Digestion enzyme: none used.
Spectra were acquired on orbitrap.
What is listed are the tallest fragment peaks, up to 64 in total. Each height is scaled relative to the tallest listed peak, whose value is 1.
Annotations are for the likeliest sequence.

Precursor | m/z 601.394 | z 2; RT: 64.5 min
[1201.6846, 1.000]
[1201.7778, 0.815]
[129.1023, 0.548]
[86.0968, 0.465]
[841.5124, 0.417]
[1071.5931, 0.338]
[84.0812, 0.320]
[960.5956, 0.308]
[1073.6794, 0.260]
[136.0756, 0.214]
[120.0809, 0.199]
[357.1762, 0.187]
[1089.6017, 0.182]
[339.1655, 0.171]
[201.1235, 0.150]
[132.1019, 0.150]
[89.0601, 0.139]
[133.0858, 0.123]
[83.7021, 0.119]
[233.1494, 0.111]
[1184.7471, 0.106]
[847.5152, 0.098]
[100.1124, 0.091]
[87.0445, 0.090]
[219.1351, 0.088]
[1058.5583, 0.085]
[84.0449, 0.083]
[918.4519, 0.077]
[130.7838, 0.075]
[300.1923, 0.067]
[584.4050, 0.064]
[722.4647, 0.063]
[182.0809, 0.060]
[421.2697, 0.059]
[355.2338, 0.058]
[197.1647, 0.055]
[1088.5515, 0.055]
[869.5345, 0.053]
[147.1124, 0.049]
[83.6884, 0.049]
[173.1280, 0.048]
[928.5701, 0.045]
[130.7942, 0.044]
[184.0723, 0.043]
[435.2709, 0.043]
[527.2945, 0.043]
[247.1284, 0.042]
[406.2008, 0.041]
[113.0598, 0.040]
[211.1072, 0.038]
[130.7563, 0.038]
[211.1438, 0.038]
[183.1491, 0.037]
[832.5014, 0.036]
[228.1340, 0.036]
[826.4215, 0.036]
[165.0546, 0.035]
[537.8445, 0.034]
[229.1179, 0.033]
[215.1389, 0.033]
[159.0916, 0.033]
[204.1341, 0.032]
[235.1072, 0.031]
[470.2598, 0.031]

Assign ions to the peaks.
84.0812 (imm(K-NH3)) | 86.0968 (imm(L/I)) | 120.0809 (imm(F)) | 129.1023 (y1-H2O) | 147.1124 (y1) | 204.1341 (y2) | 300.1923 (y3-NH3) | 847.5152 (y7) | 960.5956 (y8) | 1073.6794 (y9) | 1201.7778 (precursor)

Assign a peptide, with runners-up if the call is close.
KILNLRFLGK (prob. 99%)

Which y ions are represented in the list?
y1, y2, y7, y8 and y9.

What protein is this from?
Transcription elongation factor SPT5 (SUPT5H, O00267), residues 1074 to 1083.

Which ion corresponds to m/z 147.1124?
That peak, m/z 147.1124, is y1: the last residue (K), charge 1+.